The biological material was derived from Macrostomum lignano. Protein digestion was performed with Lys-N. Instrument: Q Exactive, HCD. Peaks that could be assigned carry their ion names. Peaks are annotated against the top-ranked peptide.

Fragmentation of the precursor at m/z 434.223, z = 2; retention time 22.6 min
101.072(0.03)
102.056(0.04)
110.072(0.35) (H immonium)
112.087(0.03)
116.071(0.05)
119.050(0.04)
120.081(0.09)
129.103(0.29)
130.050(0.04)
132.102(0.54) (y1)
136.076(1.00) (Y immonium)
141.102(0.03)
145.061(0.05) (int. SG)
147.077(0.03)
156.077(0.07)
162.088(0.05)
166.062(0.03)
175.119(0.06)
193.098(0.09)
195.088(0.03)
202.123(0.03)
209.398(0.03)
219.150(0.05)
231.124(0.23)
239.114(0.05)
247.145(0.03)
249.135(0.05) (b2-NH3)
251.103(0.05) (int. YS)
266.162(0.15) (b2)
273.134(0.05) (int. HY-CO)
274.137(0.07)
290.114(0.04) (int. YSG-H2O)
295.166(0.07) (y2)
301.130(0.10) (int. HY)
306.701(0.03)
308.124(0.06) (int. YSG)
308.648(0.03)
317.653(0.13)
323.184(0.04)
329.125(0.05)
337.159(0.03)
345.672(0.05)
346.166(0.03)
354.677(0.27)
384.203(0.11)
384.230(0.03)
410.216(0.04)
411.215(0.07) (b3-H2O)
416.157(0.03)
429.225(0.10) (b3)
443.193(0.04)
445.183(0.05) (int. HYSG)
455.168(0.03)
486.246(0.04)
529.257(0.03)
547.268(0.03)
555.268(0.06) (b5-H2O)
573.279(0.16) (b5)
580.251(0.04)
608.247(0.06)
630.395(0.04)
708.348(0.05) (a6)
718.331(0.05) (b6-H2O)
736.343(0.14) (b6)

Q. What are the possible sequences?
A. KHYSGYL, probability 0.98

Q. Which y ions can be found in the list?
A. y1 and y2.

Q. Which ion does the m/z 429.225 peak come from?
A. Ion b3 is the peak at m/z 429.225: the first 3 residues (KHY), charge 1+.

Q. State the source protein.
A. Carboxypeptidase (A0A1I8H396), residues 43 to 49; it is shared, with other genes numbering 3.

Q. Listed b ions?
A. b2, b3, b5 and b6.